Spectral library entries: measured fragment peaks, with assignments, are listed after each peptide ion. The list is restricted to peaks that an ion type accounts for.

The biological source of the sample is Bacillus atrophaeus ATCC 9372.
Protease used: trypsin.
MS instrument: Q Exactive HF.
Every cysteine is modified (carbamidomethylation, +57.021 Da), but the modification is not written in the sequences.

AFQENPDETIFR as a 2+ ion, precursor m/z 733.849
```text
- 101.071 (278) "immonium Q"
- 120.081 (326) "immonium F"
- 175.118 (194) "y_1"
- 191.118 (342) "a_2"
- 213.086 (31) "int PD"
- 219.112 (154) "b_2"
- 230.112 (48) "int QE-CO"
- 240.095 (57) "int QE-H2O"
- 258.108 (158) "int QE"
- 276.131 (93) "int FQ"
- 322.185 (114) "y_2"
- 347.168 (131) "b_3"
- 354.138 (43) "int QEN-H2O"
- 372.148 (78) "int QEN"
- 430.213 (41) "y_7-H2O++"
- 435.267 (61) "y_3"
- 439.219 (89) "y_7++"
- 459.184 (31) "b_4-NH3"
- 476.209 (39) "b_4"
- 536.314 (136) "y_4"
- 615.783 (128) "y_10-H2O++"
- 665.363 (224) "y_5"
- 780.376 (99) "y_6"
- 877.438 (999) "y_7"
- 974.454 (47) "y_8-NH3"
- 991.481 (445) "y_8"
- 1102.491 (60) "y_9-H2O"
- 1103.509 (49) "y_9-NH3"
- 1120.519 (368) "y_9"
- 1231.533 (91) "y_10-NH3"
- 1248.556 (89) "y_10"
```
Confidence: near certain

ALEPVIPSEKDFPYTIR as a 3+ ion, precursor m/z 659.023
```text
- 157.133 (950) "a_2"
- 169.133 (326) "int PV-CO"
- 175.119 (82) "y_1"
- 185.091 (24) "int PS"
- 185.128 (662) "b_2"
- 197.128 (803) "int PV"
- 243.133 (34) "int LE"
- 288.203 (24) "y_2"
- 296.123 (49) "int PSE-H2O"
- 308.160 (30) "int EPV-H2O"
- 310.212 (152) "int PVI"
- 314.133 (51) "int PSE"
- 314.171 (63) "b_3"
- 325.188 (26) "y_5++"
- 326.172 (42) "int EPV"
- 389.248 (42) "y_3"
- 442.228 (52) "int PSEK"
- 520.285 (20) "y_8++"
- 552.311 (34) "y_4"
- 554.632 (20) "y_14+++"
- 554.971 (37) "y_14+++ M+1"
- 557.252 (77) "int PSEKD"
- 619.316 (29) "y_10-H2O++"
- 628.320 (87) "y_10++"
- 649.364 (293) "y_5"
- 667.837 (87) "y_11-H2O++"
- 676.845 (999) "y_11++"
- 704.320 (50) "int PSEKDF"
- 724.376 (31) "y_12-H2O++"
- 733.387 (281) "y_12++"
- 733.888 (292) "y_12++ M+1"
- 782.924 (25) "y_13++"
- 796.435 (327) "y_6"
- 831.448 (372) "y_14++"
- 886.956 (69) "y_15-H2O++"
- 911.459 (223) "y_7"
- 1039.556 (113) "y_8"
- 1168.596 (56) "y_9"
- 1334.660 (38) "y_11-H2O"
- 1352.683 (841) "y_11"
```
Confidence: near certain

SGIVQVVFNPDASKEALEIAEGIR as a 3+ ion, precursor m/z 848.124
```text
- 175.119 (189) "y_1"
- 228.134 (575) "int VQ"
- 258.145 (968) "b_3"
- 327.202 (321) "int VQV"
- 329.218 (147) "a_4"
- 345.225 (177) "y_3"
- 357.211 (360) "b_4"
- 468.238 (121) "b_5-NH3"
- 474.265 (168) "y_4"
- 485.275 (135) "b_5"
- 545.304 (213) "y_5"
- 584.339 (130) "b_6"
- 658.378 (251) "y_6"
- 787.428 (289) "y_7"
- 799.922 (740) "y_15++"
- 856.940 (308) "y_16++"
- 900.503 (299) "y_8"
- 930.472 (539) "y_17++"
- 980.011 (999) "y_18++"
- 1029.541 (677) "y_19++"
- 1084.562 (199) "y_20-H2O++"
- 1085.058 (332) "y_20-NH3++"
- 1093.556 (418) "y_20++"
- 1100.577 (425) "y_10"
- 1143.098 (300) "y_21++"
- 1228.686 (184) "y_11"
- 1315.698 (458) "y_12"
- 1598.844 (545) "y_15"
```
Confidence: near certain

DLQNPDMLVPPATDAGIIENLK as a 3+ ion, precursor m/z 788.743
```text
- 169.097 (23) "int PA"
- 195.113 (20) "int PP"
- 201.123 (76) "a_2"
- 212.102 (22) "int NP"
- 213.086 (34) "int PD"
- 229.117 (36) "b_2"
- 242.149 (16) "int LQ"
- 243.108 (34) "int QN"
- 260.196 (32) "y_2"
- 266.149 (47) "int PPA"
- 270.144 (15) "int PAT"
- 327.129 (16) "int NPD"
- 344.125 (58) "int PDM"
- 357.173 (53) "b_3"
- 374.240 (56) "y_3"
- 457.210 (61) "int PDML"
- 458.167 (20) "int NPDM"
- 459.230 (17) "int DMLV"
- 471.217 (42) "b_4"
- 482.223 (78) "int PPATD"
- 485.271 (17) "y_4-H2O"
- 503.280 (49) "y_4"
- 528.285 (20) "y_10-H2O++"
- 553.259 (41) "int PPATDA"
- 556.283 (42) "int PDMLV"
- 612.334 (21) "y_12-H2O++"
- 616.367 (82) "y_5"
- 621.342 (77) "y_12++"
- 660.858 (56) "y_13-H2O++"
- 669.865 (999) "y_13++"
- 729.451 (14) "y_6"
- 786.476 (86) "y_7"
- 797.314 (29) "b_7-NH3"
- 814.331 (47) "b_7"
- 857.509 (88) "y_8"
- 910.397 (49) "b_8-NH3"
- 927.421 (82) "b_8"
- 972.545 (42) "y_9"
- 1008.473 (19) "b_9-H2O"
- 1009.463 (53) "b_9-NH3"
- 1026.485 (67) "b_9"
- 1073.585 (65) "y_10"
- 1144.607 (53) "y_11"
- 1241.672 (123) "y_12"
- 1321.686 (37) "y_13-NH3"
- 1338.725 (201) "y_13"
```
Confidence: near certain

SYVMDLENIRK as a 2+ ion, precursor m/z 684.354
```text
- 102.056 (29) "immonium E"
- 104.053 (30) "immonium M"
- 129.102 (94) "y_1-H2O"
- 136.076 (84) "immonium Y"
- 147.113 (37) "y_1"
- 203.122 (112) "int VM-CO"
- 223.107 (976) "a_2"
- 231.117 (46) "int VM"
- 235.144 (36) "int YV-CO"
- 247.072 (22) "int MD"
- 251.102 (999) "b_2"
- 263.139 (21) "int YV"
- 303.213 (58) "y_2"
- 332.160 (27) "b_3-H2O"
- 346.142 (80) "int VMD"
- 350.170 (302) "b_3"
- 416.299 (29) "y_3"
- 444.250 (48) "y_7++"
- 509.768 (162) "y_8++"
- 530.338 (147) "y_4"
- 559.306 (214) "y_9++"
- 578.230 (26) "b_5-H2O"
- 631.832 (37) "y_10-H2O++"
- 640.836 (42) "y_10++"
- 659.382 (169) "y_5"
- 772.465 (352) "y_6"
- 887.492 (497) "y_7"
- 1001.499 (55) "y_8-NH3"
- 1018.535 (766) "y_8"
- 1117.600 (329) "y_9"
```
Confidence: near certain